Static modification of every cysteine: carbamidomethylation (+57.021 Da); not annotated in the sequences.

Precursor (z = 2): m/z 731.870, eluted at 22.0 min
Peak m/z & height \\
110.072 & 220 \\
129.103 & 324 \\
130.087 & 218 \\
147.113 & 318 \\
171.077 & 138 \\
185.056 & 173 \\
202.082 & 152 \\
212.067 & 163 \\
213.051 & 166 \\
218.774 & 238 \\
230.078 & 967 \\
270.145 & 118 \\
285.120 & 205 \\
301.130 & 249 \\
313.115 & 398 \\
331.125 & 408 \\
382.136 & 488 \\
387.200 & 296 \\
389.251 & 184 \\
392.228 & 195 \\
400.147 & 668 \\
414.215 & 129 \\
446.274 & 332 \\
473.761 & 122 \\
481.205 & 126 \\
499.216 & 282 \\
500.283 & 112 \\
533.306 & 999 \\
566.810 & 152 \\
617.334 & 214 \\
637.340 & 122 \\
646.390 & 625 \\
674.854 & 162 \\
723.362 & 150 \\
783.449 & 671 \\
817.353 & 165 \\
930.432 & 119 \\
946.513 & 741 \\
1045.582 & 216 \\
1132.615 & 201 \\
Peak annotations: y1 +K 147.113 | y2 +K(gg) 389.251 | y3 +G 446.274 | y4 +S 533.306 | y5 +I 646.390 | y6 +H 783.449 | y6++ 392.228 | y7 +Y 946.513 | y7++ 473.761 | y8 +V 1045.582 | y9 +S 1132.615 | y9++ 566.810 | y10++ +T 617.334 | b2 +DN 230.078 | b3 +T 331.125 | b7 817.353 | b8 +I 930.432 | y1-H2O 129.103 | y1-NH3 130.087 | b2-H2O 212.067 | b2-NH3 213.051 | b3-H2O 313.115 | b4-H2O 400.147 | b5-H2O 499.216 | a2 202.082 | prec-NH3++ 723.362 | YH internal 301.130 | SGK(gg) internal 387.200 | YHI internal 414.215 | ISGK(gg) internal 500.283 | imm. H 110.072
Potential peptides:
1) DNTSVYHISGK(gg)K - 0.99
PTMs: a diglycine remnant of ubiquitin on K11; Formula: C62H99N19O22; Intensity explained: 85%; Cleavages seen: 10 of 11; Taxon: Homo sapiens; Precursor neutral mass: 1461.725 Da

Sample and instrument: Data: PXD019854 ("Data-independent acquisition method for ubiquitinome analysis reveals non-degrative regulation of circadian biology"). The sample comes from Homo sapiens. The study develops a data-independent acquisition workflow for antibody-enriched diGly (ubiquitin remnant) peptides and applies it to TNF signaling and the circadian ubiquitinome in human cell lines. Conditions of this sample: strain: U2OS; material: cells; treatment: MG132 (proteasome inhibitor); dose: 10 µM; time: 4 h; medium: DMEM with 10% fetal bovine serum; extract: diGly (K-ε-GG) antibody enrichment; fraction: pool P2. The digest was prepared with trypsin. Fragment spectra were generated by HCD and measured on Q Exactive.